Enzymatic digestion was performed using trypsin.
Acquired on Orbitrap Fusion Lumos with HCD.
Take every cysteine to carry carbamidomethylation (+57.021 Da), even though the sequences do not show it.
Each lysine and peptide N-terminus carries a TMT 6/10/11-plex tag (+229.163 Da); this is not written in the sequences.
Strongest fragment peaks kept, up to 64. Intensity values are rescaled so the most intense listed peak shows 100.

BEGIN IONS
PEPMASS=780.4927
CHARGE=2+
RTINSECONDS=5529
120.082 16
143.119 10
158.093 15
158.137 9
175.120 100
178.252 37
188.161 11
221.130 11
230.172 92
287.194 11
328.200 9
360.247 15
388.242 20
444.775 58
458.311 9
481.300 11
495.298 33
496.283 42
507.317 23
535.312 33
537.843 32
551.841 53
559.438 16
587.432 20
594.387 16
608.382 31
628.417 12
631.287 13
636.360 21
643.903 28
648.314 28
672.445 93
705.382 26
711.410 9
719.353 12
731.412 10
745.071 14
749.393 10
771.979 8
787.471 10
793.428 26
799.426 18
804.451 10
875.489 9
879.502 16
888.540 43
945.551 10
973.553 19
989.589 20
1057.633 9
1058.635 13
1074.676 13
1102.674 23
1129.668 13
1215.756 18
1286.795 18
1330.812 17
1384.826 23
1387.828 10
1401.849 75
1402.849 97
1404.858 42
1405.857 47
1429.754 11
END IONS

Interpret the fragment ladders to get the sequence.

Since the precursor at m/z 780.4927 has charge 2+, its neutral mass is 1558.971 Da.

y ladder, read from the C-terminal end, beginning with water plus a proton (19.018):
y1 175.120: +156.102 = R
y ion 458.311: +283.191 = residues left unassigned
y ion 672.445: +214.134 = a mass that would fit L/I + T
y ion 787.471: +115.026 = D
y ion 973.553: +186.082 = W
From the final y ion to the whole peptide (MH+): 586.43 = K(+229.16) with the terminal +229.16

b ions read from the N-terminal end; the starting point is a proton (1.007):
b1 587.432: +586.425 = K(+229.16) with the terminal +229.16
b3 888.540: +301.108 = a mass that would fit D + W
b4 989.589: +101.049 = T
b5 1102.674: +113.085 = L/I
b6 1215.756: +113.082 = L/I
b7 1286.795: +71.039 = A
Subtracting water and the last b ion from MH+: 255.17 = a mass that would fit R + V

Joining the ladders at b 1286.795 and y 175.120: 99.07 = V

We match the spectrum to KWDTLLAVR, calculated mass 1558.960 Da. The mass differences alone cannot distinguish L from I.

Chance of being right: 0.99
Ions assigned:
mz,ion
175.120,y1
458.311,y4
672.445,y6
787.471,y7
973.553,y8
587.432,b1
888.540,b3
989.589,b4
495.298,b4²⁺
1102.674,b5
551.841,b5²⁺
1215.756,b6
608.382,b6²⁺
1286.795,b7
643.903,b7²⁺
158.093,y1-NH3
328.200,y3-NH3
559.438,a1
1074.676,a5
771.979,parent-NH3²⁺
230.172,intact tag